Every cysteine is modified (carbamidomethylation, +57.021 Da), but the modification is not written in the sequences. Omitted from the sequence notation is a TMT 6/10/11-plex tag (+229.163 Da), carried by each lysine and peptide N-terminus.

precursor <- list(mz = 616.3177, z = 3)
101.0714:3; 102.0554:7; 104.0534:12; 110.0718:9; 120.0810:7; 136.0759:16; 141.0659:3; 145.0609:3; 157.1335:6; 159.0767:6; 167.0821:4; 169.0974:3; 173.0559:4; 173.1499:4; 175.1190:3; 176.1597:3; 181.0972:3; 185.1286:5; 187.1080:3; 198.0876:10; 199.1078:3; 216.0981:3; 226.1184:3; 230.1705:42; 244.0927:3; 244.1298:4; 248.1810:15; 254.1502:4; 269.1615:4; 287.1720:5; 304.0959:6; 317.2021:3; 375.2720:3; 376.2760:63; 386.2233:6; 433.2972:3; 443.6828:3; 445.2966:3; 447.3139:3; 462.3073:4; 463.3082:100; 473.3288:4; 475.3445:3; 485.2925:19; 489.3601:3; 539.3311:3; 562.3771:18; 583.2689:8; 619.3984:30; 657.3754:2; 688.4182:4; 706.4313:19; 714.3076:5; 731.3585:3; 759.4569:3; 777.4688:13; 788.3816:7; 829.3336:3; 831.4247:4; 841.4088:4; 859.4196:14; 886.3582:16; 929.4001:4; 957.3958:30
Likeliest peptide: SS(ph)VMDGAIASGVSK, 98%
Elemental formula: C69[13C]8H134N17[15N]2O28PS
Error: -0.0 ppm
Explained intensity: 79%
Source protein: WD repeat-containing protein 20 (WDR20, Q8TBZ3)
Residues: 447-460
Protein's organism: Homo sapiens
Order not fixed by the main ion series: S2-V3
Matched peaks:
104.0534  imm(M)
141.0659  AS-H2O internal
145.0609  SG internal
157.1335  AI-CO internal
159.0767  AS internal
169.0974  VS-H2O internal
173.0559  DG internal
185.1286  AI internal
187.1080  VS internal
198.0876  ASG-H2O internal
216.0981  ASG internal
226.1184  SGV-H2O internal
230.1705  intact tag
244.0927  DGA internal
244.1298  SGV internal
304.0959  MDG internal
317.2021  b1
376.2760  y1
386.2233  b2-H3PO4
445.2966  y2-H2O
463.3082  y2
485.2925  b3-H3PO4
562.3771  y3
583.2689  b3
619.3984  y4
688.4182  y5-H2O
706.4313  y5
714.3076  b4
731.3585  b5-H3PO4
759.4569  y6-H2O
777.4688  y6
788.3816  b6-H3PO4
829.3336  b5
859.4196  b7-H3PO4
886.3582  b6
929.4001  a7
957.3958  b7

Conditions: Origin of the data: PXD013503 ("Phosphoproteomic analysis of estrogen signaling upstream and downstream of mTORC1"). The sample derives from Homo sapiens. Experimental condition: strain: MCF-7; material: cells; mixed conditions: estrogen; estrogen plus rapamycin. What were the spectra measured on? Q Exactive.